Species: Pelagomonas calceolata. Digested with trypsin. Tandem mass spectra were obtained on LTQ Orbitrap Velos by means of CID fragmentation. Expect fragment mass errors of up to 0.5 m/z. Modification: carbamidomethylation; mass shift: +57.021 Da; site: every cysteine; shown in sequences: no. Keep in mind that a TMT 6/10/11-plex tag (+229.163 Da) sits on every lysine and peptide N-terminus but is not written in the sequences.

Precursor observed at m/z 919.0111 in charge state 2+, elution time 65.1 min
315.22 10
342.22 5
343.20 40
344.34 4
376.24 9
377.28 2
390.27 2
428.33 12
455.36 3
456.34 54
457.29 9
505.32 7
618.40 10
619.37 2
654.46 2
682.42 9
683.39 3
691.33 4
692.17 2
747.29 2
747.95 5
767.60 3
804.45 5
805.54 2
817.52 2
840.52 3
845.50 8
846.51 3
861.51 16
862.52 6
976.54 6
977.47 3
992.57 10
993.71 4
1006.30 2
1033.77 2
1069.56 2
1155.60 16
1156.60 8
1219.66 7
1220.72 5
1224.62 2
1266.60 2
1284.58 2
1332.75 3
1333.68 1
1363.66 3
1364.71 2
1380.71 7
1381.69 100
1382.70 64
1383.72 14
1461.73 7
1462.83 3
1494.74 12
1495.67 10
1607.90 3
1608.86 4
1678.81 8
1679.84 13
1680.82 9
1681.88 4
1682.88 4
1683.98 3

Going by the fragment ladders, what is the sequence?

Precursor (2+) at m/z 919.0111: neutral mass 1836.008 Da.

Series: y; read from: C-terminus; start: water plus a proton (19.018):
y1 376.24: +357.22 = K(+229.16)
y2 505.32: +129.08 = E
y3 618.40: +113.08 = L/I
y? 804.45: +186.05 = a gap that fits W, or A + D, or E + G, or S + V (order open)
y? 861.51: +57.06 = G
y? 992.57: +131.06 = M
y? 1155.60: +163.03 = Y
y? 1381.69: +226.09 = a gap that fits E + P, or L/I + L/I (order open)
y? 1494.74: +113.05 = L/I
Subtract the last y ion from the whole peptide (MH+): 342.27 = L/I with the terminal +229.16

The b ions, taken from the N-terminus, build up from a proton (1.007):
b1 343.20: +342.19 = L/I with the terminal +229.16
b2 456.34: +113.14 = L/I
b4 682.42: +226.08 = a gap that fits E + P, or L/I + L/I (order open)
b5 845.50: +163.08 = Y
b6 976.54: +131.04 = M
b? 1219.66: +243.12 = a gap that fits D + Q, or E + N, or G + W, or R + S (order open)
b? 1332.75: +113.09 = L/I
b? 1461.73: +128.98 = E
Going from the last b ion to the whole peptide (MH+ minus water): 357.27 = K(+229.16)

Together the steps give LL[226.08 Da]YMG[186.05 Da]LEK, with each open stretch written as its mass. L is written for L/I.

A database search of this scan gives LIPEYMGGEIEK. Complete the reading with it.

Gap 226.08 -> PE (226.095)
Gap 186.05 -> GE (186.064)
Peptide mass: 1836.011 Da (calculated).

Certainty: almost certain, 99%
Ions assigned: 376.24 = y1, 505.32 = y2, 618.40 = y3, 804.45 = y5, 861.51 = y6, 992.57 = y7, 1155.60 = y8, 1381.69 = y10, 691.33 = y10^2+, 1494.74 = y11, 747.95 = y11^2+, 343.20 = b1, 456.34 = b2, 682.42 = b4, 845.50 = b5, 976.54 = b6, 1219.66 = b9, 1332.75 = b10, 1461.73 = b11, 1266.60 = y9-H2O, 1363.66 = y10-H2O, 315.22 = a1, 428.33 = a2, 654.46 = a4, 817.52 = a5, 377.28 = y1 isotope, 457.29 = b2 isotope, 619.37 = y3 isotope, 683.39 = b4 isotope, 805.54 = y5 isotope, 846.51 = b5 isotope, 862.52 = y6 isotope, 977.47 = b6 isotope, 993.71 = y7 isotope, 1156.60 = y8 isotope, 1220.72 = b9 isotope, 1333.68 = b10 isotope, 1382.70 = y10 isotope, 1462.83 = b11 isotope, 1495.67 = y11 isotope